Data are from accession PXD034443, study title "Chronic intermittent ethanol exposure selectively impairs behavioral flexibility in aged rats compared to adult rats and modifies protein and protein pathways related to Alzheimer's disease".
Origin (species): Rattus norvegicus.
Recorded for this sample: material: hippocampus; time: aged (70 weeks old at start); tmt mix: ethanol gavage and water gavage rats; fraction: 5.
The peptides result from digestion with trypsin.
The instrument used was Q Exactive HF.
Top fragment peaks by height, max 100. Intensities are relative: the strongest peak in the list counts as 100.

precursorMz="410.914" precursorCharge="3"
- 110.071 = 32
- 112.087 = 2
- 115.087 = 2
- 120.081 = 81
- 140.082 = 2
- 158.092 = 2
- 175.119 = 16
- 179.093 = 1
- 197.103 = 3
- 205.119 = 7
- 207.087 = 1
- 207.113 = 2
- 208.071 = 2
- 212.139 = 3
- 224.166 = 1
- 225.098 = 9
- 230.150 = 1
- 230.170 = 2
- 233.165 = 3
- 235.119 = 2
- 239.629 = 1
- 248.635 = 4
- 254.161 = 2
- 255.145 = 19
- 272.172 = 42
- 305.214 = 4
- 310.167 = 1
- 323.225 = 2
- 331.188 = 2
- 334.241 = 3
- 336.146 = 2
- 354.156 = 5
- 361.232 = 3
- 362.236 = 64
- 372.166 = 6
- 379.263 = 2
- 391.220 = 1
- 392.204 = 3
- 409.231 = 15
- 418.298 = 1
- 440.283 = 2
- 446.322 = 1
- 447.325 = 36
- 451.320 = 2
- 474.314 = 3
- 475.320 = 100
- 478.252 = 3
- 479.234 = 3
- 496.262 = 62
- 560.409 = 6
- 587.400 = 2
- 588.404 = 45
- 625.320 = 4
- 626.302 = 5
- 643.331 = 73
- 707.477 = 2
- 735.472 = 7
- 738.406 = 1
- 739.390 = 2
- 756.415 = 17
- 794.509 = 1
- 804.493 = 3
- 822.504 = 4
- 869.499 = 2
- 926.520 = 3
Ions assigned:
175.119: y1
272.172: y2
409.231: y3
205.119: y3++
496.262: y4
248.635: y4++
643.331: y5
756.415: y6
869.499: y7
362.236: b1
475.320: b2
588.404: b3
735.472: b4
822.504: b5
158.092: y1-NH3
254.161: y2-H2O
255.145: y2-NH3
391.220: y3-H2O
392.204: y3-NH3
478.252: y4-H2O
479.234: y4-NH3
239.629: y4-H2O++
625.320: y5-H2O
626.302: y5-NH3
738.406: y6-H2O
739.390: y6-NH3
804.493: b5-H2O
334.241: a1
447.325: a2
560.409: a3
707.477: a4
794.509: a5
197.103: internal SH-CO
207.087: internal SH-H2O
225.098: internal SH
235.119: internal HP
354.156: internal FSH-H2O
372.166: internal FSH
110.071: imm. H
112.087: imm. R-NH3
120.081: imm. F
305.214: cleaved tag
Interpretation: (tmtpro)-GILFSHPR (99%)
Modifications: a TMTpro tag on the N-terminus; Formula: C51[13C]7H92N14[15N]2O13; Monoisotopic mass: 1229.7205 Da; Intensity explained: 94%; Protein: Peroxiredoxin-6 (Prdx6, O35244); Organism: Rattus norvegicus; Specificity: one end was not made by the enzyme; Order not fixed by the main ion series: none